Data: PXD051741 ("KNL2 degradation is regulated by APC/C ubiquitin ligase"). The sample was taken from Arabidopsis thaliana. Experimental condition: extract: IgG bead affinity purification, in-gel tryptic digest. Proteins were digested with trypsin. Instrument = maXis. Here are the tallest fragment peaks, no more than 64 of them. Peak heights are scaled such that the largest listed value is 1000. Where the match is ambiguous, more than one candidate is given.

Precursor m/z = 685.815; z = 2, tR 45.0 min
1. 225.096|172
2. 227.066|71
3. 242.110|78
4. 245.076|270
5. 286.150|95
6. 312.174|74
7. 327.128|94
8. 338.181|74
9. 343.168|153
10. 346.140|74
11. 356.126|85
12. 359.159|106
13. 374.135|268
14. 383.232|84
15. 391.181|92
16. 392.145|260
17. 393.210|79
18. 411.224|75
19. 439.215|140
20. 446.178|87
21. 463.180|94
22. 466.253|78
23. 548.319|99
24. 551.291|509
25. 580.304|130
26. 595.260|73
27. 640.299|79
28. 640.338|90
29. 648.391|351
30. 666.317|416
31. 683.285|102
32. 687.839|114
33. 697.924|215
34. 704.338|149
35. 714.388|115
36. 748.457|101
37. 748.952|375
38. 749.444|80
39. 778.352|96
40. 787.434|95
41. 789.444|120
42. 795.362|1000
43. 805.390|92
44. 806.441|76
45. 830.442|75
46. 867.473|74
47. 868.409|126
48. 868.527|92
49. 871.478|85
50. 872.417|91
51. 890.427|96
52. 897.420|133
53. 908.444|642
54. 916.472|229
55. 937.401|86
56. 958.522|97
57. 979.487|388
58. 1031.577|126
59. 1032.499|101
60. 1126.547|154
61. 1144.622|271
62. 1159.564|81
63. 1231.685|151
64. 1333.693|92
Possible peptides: {"EDFALEDGATFR": "99%"}
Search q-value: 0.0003
Stretches of unproven order: E1-D2, G8-R12
Interpreted peaks:
- b2-H2O, 227.07
- b2, 245.08
- b3-H2O, 374.14
- b3, 392.15
- b4, 463.18
- y5, 551.29
- y6, 666.32
- y7, 795.36
- y8-H2O, 890.43
- y8, 908.44
- y9, 979.49
- y10, 1126.55
Likely also present: HSLEILSELATR, 2+, precursor 684.88. Ions: b2 225.10, b3 338.18, b5 580.30, y7 789.44, y11 1231.69